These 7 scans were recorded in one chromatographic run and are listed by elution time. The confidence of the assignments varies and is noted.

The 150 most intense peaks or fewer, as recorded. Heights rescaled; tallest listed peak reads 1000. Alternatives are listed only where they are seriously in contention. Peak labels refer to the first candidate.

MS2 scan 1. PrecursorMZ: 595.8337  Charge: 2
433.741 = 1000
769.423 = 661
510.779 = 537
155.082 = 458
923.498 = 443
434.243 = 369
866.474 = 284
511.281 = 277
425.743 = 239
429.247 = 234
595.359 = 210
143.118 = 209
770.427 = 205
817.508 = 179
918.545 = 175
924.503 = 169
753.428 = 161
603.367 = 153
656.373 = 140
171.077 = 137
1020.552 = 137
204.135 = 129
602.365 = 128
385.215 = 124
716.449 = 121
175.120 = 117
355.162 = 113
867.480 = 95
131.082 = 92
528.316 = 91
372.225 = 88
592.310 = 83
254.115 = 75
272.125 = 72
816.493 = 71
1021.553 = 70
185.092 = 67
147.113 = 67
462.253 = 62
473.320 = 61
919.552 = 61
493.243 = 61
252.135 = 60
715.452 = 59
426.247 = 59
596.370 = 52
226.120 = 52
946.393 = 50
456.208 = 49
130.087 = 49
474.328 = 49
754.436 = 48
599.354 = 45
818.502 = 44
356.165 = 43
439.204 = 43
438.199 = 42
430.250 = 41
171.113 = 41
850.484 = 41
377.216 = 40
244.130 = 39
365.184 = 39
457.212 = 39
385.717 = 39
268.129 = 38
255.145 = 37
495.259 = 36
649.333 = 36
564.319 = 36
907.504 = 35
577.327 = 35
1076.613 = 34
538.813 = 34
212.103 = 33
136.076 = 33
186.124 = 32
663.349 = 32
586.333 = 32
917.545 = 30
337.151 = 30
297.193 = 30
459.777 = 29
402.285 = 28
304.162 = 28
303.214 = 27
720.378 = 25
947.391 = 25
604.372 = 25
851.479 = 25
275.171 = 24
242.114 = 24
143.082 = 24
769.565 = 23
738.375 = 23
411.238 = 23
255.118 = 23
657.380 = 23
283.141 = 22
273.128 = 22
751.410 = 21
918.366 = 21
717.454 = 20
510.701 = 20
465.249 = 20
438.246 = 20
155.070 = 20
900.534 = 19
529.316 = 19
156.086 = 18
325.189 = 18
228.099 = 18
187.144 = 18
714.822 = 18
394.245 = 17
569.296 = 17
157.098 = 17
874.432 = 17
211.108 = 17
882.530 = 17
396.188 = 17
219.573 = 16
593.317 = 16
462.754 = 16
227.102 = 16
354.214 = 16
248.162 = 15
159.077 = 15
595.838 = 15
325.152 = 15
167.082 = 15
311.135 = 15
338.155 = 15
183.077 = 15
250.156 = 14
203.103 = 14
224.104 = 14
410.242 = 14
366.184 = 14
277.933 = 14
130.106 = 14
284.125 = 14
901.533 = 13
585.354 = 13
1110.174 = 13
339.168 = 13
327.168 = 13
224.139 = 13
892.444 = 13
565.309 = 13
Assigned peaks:
147.113,y1+
204.135,y2+
275.171,y3+
372.225,y4+
429.247,y5+
528.316,y6+
599.354,y7+
656.373,y8+
769.423,y9+
385.215,y9++
866.474,y10+
433.741,y10++
923.498,y11+
462.253,y11++
1020.552,y12+
510.779,y12++
171.113,b2+
325.189,b4+
592.310,b7+
663.349,b8+
130.087,y1-NH3+
186.124,y2-H2O+
354.214,y4-H2O+
250.156,b3-H2O+
143.118,a2+
297.193,a4+
564.319,a7+
143.082,internal P[+15.9949]G-CO
155.082,internal PG
157.098,internal VG
171.077,internal P[+15.9949]G
211.108,internal PP[+15.9949]
226.120,internal GPA
242.114,internal P[+15.9949]GA
252.135,internal PGP
268.129,internal GPP[+15.9949]
283.141,internal GPAG
325.152,internal GPP[+15.9949]G
339.168,internal PP[+15.9949]GA
365.184,internal PGPP[+15.9949]
493.243,internal PGPP[+15.9949]GA
495.259,internal PP[+15.9949]GAVG
156.086,internal PG 13C
366.184,internal PGPP[+15.9949] 13C
385.717,y9++ 13C
430.250,y5+ 13C
434.243,y10++ 13C
462.754,y11++ 13C
511.281,y12++ 13C
529.316,y6+ 13C
593.317,b7+ 13C
657.380,y8+ 13C
770.427,y9+ 13C
867.480,y10+ 13C
924.503,y11+ 13C
1021.553,y12+ 13C
Candidate: GLPGPP[+15.9949]GAVGPAGK [75%]

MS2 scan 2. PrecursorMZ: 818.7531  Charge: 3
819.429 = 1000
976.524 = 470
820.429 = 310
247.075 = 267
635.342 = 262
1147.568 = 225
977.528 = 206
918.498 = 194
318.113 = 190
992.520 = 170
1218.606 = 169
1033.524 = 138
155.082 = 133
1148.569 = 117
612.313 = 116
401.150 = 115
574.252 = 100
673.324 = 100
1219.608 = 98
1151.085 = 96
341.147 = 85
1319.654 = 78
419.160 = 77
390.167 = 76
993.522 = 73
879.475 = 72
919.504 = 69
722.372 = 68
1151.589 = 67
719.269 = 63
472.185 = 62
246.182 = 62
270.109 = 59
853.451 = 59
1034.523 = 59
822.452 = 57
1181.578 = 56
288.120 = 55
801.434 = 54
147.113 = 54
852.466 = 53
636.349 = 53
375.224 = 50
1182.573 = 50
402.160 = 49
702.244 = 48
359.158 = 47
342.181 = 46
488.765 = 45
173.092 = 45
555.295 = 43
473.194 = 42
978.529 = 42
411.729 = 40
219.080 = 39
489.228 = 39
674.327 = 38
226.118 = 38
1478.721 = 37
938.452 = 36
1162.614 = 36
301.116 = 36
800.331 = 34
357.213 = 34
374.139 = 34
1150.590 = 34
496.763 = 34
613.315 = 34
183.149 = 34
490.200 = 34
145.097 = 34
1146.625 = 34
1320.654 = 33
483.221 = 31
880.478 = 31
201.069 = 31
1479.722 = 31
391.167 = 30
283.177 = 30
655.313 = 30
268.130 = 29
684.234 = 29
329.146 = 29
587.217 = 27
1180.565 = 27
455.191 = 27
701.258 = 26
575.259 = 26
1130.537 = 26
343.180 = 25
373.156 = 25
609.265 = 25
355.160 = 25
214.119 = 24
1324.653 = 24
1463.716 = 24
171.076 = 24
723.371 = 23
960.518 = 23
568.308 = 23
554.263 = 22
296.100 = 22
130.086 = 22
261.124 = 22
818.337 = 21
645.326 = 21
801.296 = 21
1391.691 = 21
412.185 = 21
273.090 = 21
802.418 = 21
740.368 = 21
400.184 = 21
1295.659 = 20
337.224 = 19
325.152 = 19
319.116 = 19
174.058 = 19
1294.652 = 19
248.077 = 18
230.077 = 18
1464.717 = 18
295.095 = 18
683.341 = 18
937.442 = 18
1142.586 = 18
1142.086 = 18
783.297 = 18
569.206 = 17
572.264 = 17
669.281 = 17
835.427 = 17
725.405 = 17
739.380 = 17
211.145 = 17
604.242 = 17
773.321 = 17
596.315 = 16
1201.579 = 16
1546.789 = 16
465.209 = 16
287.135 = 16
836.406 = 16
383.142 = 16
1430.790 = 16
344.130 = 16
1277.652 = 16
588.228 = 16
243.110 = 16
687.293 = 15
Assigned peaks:
555.295,y5+
612.313,y6+
822.452,y8+
411.729,y8++
879.475,y9+
976.524,y10+
488.765,y10++
1146.625,y12+
1430.790,y15+
1150.590,y25++
155.082,b2+
268.130,b3+
325.152,b4+
412.185,b5+
483.221,b6+
1478.721,b17+
1142.086,y25-NH3++
465.209,b6-H2O+
609.265,b8-H2O+
283.177,internal PGK
329.146,internal P[+15.9949]GSA
341.147,internal GP[+15.9949]P[+15.9949]G
342.181,internal GLNG
355.160,internal PP[+15.9949]GS
400.184,internal DGLN
568.308,internal PGKDGL
613.315,y6+ 13C
880.478,y9+ 13C
977.528,y10+ 13C
978.529,y10+ 13C2
1142.586,y25-NH3++ 13C
1479.722,b17+ 13C
Candidate: GPP[+15.9949]GSAGSPGKDGLNGLPGPIGP[+15.9949]P[+15.9949]GPR [20%] / GPP[+15.9949]GSAGSPGKDGLNGLPGPIGPP[+15.9949]GP[+15.9949]R [20%]
The site of the modification is ambiguous.

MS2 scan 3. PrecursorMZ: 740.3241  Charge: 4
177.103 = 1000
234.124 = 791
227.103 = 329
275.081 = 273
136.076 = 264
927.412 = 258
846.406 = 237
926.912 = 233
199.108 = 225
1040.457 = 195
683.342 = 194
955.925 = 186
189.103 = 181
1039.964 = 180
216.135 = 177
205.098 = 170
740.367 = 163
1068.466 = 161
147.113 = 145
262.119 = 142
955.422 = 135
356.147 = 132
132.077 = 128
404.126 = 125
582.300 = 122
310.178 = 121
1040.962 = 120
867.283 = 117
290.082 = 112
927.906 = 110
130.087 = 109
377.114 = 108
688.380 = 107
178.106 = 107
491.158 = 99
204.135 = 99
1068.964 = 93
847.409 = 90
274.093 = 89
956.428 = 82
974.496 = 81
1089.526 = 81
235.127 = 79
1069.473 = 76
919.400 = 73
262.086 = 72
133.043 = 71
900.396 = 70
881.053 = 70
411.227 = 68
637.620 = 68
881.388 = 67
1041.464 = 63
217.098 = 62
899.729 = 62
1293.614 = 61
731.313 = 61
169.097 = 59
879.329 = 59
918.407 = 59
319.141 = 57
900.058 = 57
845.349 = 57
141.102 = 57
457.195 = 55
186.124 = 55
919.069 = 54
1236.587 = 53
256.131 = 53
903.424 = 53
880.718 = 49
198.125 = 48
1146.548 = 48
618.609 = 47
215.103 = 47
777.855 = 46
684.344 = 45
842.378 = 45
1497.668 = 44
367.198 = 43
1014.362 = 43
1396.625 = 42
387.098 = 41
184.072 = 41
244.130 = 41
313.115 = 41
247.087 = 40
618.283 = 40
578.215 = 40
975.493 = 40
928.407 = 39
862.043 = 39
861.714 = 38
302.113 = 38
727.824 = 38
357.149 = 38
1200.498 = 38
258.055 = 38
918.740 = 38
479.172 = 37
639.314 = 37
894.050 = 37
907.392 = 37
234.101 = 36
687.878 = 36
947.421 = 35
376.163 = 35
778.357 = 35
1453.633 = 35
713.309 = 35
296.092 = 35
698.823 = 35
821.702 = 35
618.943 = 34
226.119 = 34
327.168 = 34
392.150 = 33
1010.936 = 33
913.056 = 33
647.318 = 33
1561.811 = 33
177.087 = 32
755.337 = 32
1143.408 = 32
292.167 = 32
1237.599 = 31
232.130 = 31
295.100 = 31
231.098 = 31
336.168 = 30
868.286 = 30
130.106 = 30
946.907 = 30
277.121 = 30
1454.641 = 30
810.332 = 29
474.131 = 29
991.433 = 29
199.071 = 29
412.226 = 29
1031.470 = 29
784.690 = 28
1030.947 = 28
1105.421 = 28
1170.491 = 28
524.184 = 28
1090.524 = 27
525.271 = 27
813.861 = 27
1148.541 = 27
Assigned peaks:
147.113,y1+
310.178,y2+
411.227,y3+
525.271,y4+
582.300,y5+
683.342,y6+
846.406,y7+
974.496,y8+
1089.526,y9+
1236.587,y10+
1396.625,y11+
698.823,y11++
1497.668,y12+
813.861,y13++
926.912,y15++
618.283,y15+++
991.433,y16++
1039.964,y17++
755.337,y18+++
880.718,y21+++
205.098,b2+
319.141,b3+
479.172,b4+
731.313,b12++
130.087,y1-NH3+
292.167,y2-H2O+
918.407,y15-NH3++
1030.947,y17-H2O++
302.113,b3-NH3+
177.103,a2+
356.147,internal EPE
377.114,internal C[+57.0215]ES
404.126,internal NC[+57.0215]E
457.195,internal PEET
491.158,internal NC[+57.0215]ES
524.184,internal TC[+57.0215]FD
133.043,C(cam) immonium
136.076,Y immonium
178.106,a2+ 13C
357.149,internal EPE 13C
684.344,y6+ 13C
847.409,y7+ 13C
881.053,y21+++ 13C
881.388,y21+++ 13C2
927.412,y15++ 13C
927.906,y15++ 13C2
928.407,y15++ 13C3
975.493,y8+ 13C
1040.457,y17++ 13C
1040.962,y17++ 13C2
1041.464,y17++ 13C3
1090.524,y9+ 13C
1237.599,y10+ 13C
Candidate: GFNC[+57.0215]ESK[+57.0215]PEPEETC[+57.0215]FDKYTGNTYK [20%] / GFNC[+57.0215]ESKPEPEETC[+57.0215]FD[+57.0215]KYTGNTYK [10%] / GFNC[+57.0215]ESKPEPEE[+57.0215]TC[+57.0215]FDKYTGNTYK [10%] / GFNC[+57.0215]ESKPEPEETC[+57.0215]FDK[+57.0215]YTGNTYK [5%]
The site of the modification is ambiguous.

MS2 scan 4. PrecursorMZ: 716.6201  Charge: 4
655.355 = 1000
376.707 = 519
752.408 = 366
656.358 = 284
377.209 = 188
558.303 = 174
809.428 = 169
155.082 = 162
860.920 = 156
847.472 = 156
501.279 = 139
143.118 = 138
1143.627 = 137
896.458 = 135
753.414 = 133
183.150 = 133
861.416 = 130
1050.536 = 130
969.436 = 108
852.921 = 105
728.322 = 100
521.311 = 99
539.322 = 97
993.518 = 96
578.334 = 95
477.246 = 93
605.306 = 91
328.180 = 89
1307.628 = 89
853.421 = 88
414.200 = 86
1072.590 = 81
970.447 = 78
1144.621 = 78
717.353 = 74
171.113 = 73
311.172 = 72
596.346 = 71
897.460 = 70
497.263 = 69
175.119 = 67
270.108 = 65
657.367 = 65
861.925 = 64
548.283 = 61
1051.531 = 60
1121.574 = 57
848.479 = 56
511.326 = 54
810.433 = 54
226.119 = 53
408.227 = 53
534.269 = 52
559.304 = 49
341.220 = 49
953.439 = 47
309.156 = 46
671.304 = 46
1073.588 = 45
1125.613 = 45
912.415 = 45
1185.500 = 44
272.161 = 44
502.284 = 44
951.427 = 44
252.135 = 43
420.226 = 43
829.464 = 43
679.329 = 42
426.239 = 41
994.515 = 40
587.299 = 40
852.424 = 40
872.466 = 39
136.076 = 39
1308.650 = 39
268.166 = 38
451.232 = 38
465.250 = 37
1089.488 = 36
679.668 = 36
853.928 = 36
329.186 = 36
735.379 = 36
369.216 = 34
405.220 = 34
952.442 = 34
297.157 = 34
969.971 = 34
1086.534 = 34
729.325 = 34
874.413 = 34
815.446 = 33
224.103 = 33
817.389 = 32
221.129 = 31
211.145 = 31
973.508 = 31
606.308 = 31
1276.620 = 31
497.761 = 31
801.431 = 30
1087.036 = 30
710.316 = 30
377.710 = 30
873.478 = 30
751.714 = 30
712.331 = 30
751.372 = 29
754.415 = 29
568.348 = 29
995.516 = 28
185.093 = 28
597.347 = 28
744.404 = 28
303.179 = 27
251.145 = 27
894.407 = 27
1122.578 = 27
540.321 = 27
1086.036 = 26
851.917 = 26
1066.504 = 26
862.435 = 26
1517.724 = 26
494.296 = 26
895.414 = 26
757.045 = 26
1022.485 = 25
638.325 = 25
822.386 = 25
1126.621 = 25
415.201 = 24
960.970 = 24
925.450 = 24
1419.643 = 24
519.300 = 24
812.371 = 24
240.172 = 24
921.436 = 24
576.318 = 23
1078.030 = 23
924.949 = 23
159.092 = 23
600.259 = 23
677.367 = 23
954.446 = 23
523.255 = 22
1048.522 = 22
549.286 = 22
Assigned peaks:
175.119,y1+
303.179,y3+
501.279,y5+
251.145,y5++
558.303,y6+
655.355,y7+
328.180,y7++
752.408,y8+
376.707,y8++
809.428,y9+
405.220,y9++
896.458,y10+
993.518,y11+
497.263,y11++
1050.536,y12+
1121.574,y13+
1307.628,y15+
860.920,y19++
924.949,y21++
1086.036,y25++
171.113,b2+
272.161,b3+
426.239,b5+
539.322,b6+
596.346,b7+
847.472,b10+
1072.590,b13+
1143.627,b14+
638.325,y7-NH3+
735.379,y8-NH3+
851.917,y19-H2O++
311.172,b4-H2O+
408.227,b5-H2O+
521.311,b6-H2O+
578.334,b7-H2O+
829.464,b10-H2O+
1125.613,b14-H2O+
143.118,a2+
511.326,a6+
568.348,a7+
155.082,internal GP
183.150,internal PI-CO
185.093,internal AP[+15.9949]
211.145,internal PI
226.119,internal GPA
252.135,internal GPP
268.166,internal GPI
297.157,internal PAGA
309.156,internal GPPG
369.216,internal LTGP
414.200,internal P[+15.9949]GDK
420.226,internal PPGPA
451.232,internal PGPAGA
477.246,internal PPGPAG
377.209,y8++ 13C
377.710,y8++ 13C2
415.201,internal P[+15.9949]GDK 13C
497.761,y11++ 13C
502.284,y5+ 13C
540.321,b6+ 13C
559.304,y6+ 13C
597.347,b7+ 13C
656.358,y7+ 13C
657.367,y7+ 13C2
753.414,y8+ 13C
754.415,y8+ 13C2
810.433,y9+ 13C
848.479,b10+ 13C
852.424,y19-H2O++ 13C
861.416,y19++ 13C
861.925,y19++ 13C2
897.460,y10+ 13C
925.450,y21++ 13C
994.515,y11+ 13C
995.516,y11+ 13C2
1051.531,y12+ 13C
1073.588,b13+ 13C
1086.534,y25++ 13C
1087.036,y25++ 13C2
1122.578,y13+ 13C
1126.621,b14-H2O+ 13C
1144.621,b14+ 13C
Candidate: GLTGPIGPPGPAGAP[+15.9949]GDKGEAGPSGPPGPTGAR [25%]

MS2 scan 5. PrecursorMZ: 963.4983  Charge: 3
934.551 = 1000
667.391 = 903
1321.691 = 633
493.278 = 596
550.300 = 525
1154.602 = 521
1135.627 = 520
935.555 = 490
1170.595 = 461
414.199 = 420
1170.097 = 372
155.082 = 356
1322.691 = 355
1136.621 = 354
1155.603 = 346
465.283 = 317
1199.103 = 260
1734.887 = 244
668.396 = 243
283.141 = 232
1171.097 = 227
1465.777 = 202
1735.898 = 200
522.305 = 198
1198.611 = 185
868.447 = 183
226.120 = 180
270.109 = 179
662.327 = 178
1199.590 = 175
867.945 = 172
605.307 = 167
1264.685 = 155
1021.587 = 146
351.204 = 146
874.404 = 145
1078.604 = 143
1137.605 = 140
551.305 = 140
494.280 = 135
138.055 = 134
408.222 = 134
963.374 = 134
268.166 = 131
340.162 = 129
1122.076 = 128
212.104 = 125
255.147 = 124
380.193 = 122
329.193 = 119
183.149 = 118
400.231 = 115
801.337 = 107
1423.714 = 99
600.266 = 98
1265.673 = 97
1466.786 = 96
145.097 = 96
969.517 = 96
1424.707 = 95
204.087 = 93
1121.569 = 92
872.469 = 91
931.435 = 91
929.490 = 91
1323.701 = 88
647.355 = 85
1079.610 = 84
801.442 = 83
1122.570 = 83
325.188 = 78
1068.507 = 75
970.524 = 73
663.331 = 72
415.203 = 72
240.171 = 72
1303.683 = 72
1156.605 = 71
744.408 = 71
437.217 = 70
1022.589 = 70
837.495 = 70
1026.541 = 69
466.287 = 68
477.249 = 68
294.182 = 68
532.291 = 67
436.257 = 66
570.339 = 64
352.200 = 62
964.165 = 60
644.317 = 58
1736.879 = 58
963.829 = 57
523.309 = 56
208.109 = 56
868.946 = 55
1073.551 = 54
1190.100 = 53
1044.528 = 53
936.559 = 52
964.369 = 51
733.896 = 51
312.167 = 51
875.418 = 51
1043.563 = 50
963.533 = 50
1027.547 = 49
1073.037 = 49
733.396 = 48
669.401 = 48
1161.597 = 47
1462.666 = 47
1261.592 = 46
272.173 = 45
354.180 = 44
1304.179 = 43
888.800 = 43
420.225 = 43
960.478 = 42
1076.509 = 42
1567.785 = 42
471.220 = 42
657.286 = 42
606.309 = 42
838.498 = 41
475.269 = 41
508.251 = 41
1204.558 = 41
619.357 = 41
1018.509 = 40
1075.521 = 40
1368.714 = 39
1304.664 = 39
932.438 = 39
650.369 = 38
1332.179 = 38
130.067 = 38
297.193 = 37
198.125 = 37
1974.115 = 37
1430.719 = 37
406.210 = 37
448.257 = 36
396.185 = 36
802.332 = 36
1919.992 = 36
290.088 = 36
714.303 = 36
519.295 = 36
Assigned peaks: none made
Candidate: no reliable match

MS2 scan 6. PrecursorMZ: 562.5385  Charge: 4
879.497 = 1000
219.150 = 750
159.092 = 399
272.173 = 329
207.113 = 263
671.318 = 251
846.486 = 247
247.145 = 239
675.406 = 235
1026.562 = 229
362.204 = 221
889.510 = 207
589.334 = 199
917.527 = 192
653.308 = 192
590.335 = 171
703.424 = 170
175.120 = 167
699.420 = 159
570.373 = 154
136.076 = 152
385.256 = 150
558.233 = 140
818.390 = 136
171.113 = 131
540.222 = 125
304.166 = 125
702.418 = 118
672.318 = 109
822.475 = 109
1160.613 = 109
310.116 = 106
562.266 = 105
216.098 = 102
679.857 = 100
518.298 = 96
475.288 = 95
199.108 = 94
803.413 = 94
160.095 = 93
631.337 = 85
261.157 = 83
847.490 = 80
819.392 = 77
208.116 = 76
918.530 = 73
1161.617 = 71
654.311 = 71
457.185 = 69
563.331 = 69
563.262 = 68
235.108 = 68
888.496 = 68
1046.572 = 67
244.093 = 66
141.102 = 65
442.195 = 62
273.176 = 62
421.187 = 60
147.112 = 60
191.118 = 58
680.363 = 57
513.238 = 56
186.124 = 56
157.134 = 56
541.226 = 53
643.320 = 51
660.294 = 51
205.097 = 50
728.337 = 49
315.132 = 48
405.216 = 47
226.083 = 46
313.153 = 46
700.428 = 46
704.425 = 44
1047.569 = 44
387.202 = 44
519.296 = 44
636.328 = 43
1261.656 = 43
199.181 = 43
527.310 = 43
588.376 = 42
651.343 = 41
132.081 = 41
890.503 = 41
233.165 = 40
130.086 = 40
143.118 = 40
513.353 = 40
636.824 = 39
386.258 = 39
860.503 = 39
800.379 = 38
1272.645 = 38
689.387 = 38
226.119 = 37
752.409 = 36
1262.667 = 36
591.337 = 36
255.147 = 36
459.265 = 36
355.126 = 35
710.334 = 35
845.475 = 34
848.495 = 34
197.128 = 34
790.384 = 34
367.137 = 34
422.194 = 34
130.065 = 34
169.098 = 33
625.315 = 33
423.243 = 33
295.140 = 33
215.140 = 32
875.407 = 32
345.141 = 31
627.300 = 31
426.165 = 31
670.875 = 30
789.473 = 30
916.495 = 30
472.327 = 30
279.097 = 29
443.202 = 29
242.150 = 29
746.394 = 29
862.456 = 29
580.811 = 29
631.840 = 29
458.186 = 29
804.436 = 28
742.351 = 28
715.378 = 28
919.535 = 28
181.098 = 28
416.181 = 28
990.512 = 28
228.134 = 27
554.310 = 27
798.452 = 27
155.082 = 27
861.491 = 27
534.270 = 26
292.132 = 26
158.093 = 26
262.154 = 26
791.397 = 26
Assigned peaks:
175.120,y1+
272.173,y2+
385.256,y3+
570.373,y4+
699.420,y5+
846.486,y6+
917.527,y7+
459.265,y7++
1046.572,y8+
1160.613,y9+
580.811,y9++
1261.656,y10+
631.337,y10++
679.857,y11++
715.378,y12++
310.116,b3+
457.185,b4+
558.233,b5+
671.318,b6+
818.390,b7+
158.093,y1-NH3+
255.147,y2-NH3+
540.222,b5-H2O+
653.308,b6-H2O+
800.379,b7-H2O+
643.320,a6+
295.140,internal PTN-H2O
313.153,internal PTN
315.132,internal NEA
345.141,internal TNE
416.181,internal TNEA
442.195,internal PTNE
273.176,y2+ 13C
386.258,y3+ 13C
443.202,internal PTNE 13C
458.186,b4+ 13C
541.226,b5-H2O+ 13C
631.840,y10++ 13C
654.311,b6-H2O+ 13C
672.318,b6+ 13C
680.363,y11++ 13C
700.428,y5+ 13C
819.392,b7+ 13C
847.490,y6+ 13C
848.495,y6+ 13C2
918.530,y7+ 13C
919.535,y7+ 13C2
1047.569,y8+ 13C
1161.617,y9+ 13C
1262.667,y10+ 13C
Candidate: DGHFTLFAPTNEAFEK[+57.0215]LPR [70%]

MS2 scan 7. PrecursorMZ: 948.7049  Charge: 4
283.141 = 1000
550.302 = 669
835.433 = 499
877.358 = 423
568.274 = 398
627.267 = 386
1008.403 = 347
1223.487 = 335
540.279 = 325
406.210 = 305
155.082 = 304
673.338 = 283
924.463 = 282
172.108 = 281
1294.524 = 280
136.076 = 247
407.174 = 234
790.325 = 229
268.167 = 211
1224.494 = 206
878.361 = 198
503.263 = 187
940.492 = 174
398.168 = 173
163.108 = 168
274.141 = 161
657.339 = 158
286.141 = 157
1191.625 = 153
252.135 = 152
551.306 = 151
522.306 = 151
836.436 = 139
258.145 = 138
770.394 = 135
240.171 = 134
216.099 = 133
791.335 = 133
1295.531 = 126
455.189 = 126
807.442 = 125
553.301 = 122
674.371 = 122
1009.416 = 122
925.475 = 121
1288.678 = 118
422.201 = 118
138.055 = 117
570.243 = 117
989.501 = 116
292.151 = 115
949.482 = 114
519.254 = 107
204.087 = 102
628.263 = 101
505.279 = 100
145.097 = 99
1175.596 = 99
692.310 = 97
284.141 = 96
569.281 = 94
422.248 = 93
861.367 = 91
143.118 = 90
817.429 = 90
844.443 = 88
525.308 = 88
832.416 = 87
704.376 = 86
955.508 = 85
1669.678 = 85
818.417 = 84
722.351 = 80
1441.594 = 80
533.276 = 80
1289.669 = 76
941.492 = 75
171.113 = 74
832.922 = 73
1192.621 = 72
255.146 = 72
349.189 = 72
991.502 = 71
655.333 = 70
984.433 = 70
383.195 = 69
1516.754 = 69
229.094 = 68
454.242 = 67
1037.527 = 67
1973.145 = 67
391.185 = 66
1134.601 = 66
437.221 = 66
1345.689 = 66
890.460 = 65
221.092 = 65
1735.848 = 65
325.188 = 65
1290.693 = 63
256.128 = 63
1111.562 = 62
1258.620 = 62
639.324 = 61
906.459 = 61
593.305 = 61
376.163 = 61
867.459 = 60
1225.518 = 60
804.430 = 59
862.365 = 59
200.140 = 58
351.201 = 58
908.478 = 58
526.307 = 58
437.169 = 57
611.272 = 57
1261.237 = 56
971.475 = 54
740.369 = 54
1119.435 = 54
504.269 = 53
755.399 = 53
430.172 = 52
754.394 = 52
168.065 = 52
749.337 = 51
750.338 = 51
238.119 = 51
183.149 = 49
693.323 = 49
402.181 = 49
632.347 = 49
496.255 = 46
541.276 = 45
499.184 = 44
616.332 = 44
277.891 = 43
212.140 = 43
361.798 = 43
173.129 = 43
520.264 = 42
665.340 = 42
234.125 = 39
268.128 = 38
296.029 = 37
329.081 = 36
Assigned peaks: none made
Candidate: none found

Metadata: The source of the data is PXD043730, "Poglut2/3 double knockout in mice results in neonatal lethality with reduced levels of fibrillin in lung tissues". Source species: Mus musculus. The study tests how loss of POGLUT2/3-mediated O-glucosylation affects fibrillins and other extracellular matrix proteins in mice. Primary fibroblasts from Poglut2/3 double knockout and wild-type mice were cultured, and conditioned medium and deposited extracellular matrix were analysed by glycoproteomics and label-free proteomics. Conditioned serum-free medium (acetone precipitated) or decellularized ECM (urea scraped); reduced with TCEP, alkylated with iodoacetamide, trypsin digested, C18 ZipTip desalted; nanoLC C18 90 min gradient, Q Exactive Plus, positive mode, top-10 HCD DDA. Proteins were proteolysed with trypsin. Fragmentation | HCD.